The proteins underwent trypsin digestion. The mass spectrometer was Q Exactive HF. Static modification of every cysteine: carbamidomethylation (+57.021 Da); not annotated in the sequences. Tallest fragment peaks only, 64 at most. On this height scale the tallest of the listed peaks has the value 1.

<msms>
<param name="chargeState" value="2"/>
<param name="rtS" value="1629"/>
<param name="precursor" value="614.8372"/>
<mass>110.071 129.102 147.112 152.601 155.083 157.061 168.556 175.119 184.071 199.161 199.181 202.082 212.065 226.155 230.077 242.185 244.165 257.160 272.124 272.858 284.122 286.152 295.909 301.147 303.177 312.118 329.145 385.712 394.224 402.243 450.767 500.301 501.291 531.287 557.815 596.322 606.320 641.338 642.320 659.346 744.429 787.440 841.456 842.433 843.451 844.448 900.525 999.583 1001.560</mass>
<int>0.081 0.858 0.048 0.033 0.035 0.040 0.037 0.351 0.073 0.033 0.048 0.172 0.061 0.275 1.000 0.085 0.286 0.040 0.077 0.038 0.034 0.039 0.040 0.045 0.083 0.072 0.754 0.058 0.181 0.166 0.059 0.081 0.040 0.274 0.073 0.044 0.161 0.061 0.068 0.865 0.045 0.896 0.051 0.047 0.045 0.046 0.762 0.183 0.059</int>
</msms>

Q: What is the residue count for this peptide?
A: Number of residues: 10.

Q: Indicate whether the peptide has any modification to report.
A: Nope.

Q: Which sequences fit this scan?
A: NDVLKQEVQR (very strong, 99%)

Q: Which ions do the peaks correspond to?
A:
175.12  y1
202.08  a2
212.07  b2-18
230.08  b2
242.19  internal LK
257.16  internal KQ
286.15  y2-17
301.15  a3
303.18  y2
312.12  b3-17
329.15  b3
385.71  y6-17^2
394.22  y6^2
402.24  y3
450.77  y7^2
500.30  y8^2
531.29  y4
557.82  y9^2
606.32  precursor-17^2
641.34  y5-18
642.32  y5-17
659.35  y5
787.44  y6
900.53  y7

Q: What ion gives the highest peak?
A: Ion b2 is the peak at m/z 230.077: the first 2 residues (ND), charge 1+.

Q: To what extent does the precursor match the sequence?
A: Error +2.2 ppm vs. calculated m/z 614.8359.